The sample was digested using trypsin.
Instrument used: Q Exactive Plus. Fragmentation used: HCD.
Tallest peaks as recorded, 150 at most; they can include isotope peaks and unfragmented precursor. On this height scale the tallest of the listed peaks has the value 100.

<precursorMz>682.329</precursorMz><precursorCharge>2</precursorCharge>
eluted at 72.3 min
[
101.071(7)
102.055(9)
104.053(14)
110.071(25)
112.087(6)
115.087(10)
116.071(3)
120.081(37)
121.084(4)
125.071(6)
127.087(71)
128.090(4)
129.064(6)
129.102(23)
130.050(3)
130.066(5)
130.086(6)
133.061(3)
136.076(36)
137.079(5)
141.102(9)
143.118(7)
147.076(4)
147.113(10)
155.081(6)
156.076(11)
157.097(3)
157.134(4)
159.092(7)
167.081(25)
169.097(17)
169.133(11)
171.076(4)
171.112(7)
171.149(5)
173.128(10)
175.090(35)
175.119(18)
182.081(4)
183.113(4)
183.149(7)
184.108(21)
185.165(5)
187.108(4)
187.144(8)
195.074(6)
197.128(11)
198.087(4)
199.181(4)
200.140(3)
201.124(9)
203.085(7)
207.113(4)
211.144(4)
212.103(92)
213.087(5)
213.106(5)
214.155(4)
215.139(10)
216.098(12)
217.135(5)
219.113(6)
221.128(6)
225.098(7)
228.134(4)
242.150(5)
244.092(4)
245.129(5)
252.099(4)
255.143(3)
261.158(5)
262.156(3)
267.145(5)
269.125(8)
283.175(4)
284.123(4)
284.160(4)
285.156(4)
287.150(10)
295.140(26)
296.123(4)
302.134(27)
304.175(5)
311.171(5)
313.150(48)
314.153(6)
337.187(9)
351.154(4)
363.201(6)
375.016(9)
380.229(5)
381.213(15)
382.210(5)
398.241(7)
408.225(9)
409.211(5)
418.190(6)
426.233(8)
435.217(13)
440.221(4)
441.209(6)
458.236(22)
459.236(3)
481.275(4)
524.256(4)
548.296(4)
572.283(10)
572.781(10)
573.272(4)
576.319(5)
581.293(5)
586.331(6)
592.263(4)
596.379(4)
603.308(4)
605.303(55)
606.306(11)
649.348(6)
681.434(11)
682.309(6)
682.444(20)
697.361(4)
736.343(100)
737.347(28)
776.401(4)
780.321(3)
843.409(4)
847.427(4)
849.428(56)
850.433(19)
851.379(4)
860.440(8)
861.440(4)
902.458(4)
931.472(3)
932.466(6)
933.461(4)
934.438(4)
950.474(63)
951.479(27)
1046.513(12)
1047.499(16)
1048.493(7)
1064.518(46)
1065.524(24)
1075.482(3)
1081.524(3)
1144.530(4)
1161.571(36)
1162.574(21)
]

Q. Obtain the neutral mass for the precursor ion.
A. Result 1362.643 Da; calc: (m/z − 1.00728) × 2.

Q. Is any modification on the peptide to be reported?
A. None to report.

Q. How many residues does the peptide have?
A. A total of 12 residues.

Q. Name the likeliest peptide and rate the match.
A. AMPNTLMFRPAD
Assignment confidence: 0.99
Other possibilities: -

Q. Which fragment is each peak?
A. 736.343 is y6, 950.474 is y8, 849.428 is y7, 605.303 is y5, 313.150 is internal PNT, 1064.518 is y9, 120.081 is immonium F, 1161.571 is y10, 175.090 is a2, 737.347 is y6 13C, 302.134 is y3, 951.479 is y8 13C, 295.140 is internal PNT-H2O, 1065.524 is y9 13C, 458.236 is y4, 1162.574 is y10 13C, 850.433 is y7 13C, 1047.499 is y9-NH3, 104.053 is immonium M, 435.217 is internal MFR, 1046.513 is y9-H2O, 606.306 is y5 13C, 572.283 is y10-H2O++, 572.781 is y10-H2O++ 13C, 426.233 is internal PNTL, 203.085 is b2, 112.087 is immonium R-NH3, 932.466 is y8-H2O, 314.153 is internal PNT 13C, 441.209 is y4-NH3, 581.293 is y10++, 548.296 is internal LMFR, 121.084 is immonium F 13C, 440.221 is y4-H2O, 284.123 is y3-H2O, 459.236 is y4 13C

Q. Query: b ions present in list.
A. b2.

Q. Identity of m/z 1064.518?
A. The peak at m/z 1064.518 is y9: the last 9 residues (NTLMFRPAD), charge 1+.

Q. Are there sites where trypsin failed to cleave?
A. The peptide contains none.